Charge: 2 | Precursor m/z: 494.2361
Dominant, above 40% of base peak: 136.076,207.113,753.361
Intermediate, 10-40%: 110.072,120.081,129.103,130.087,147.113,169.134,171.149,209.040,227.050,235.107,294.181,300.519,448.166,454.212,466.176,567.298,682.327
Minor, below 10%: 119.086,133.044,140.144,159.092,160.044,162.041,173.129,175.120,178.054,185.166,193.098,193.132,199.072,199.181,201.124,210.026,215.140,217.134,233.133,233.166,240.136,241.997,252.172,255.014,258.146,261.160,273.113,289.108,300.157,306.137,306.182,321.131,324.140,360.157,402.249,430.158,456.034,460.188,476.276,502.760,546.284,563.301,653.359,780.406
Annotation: 147.113: y(1) +K; 294.181: y(2) +F; 454.212: y(3) +C(cam); 567.298: y(4) +L; 682.327: y(5) +D; 753.361: y(6) +A; 235.107: b(2) +AY; 129.103: y(1)-18; 130.087: y(1)-17; 207.113: a(2); 300.157: internal ADL; 460.188: internal ADLC(cam); 120.081: imm F; 133.044: imm C(cam); 136.076: imm Y
Top hit: AYADLC(cam)FK 99%
PTMs: carbamidomethylation on C6
Error: +4.5 ppm
Cleavages seen: 6 of 7
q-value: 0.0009
Stretches of unproven order: A1-Y2

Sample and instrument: The sample originates from Rosa x damascena. Sample conditions: material: stem cell-derived exosome; extract: SDS-PAGE in-gel tryptic digest. For digestion, trypsin was used. For these measurements the instrument was Q Exactive.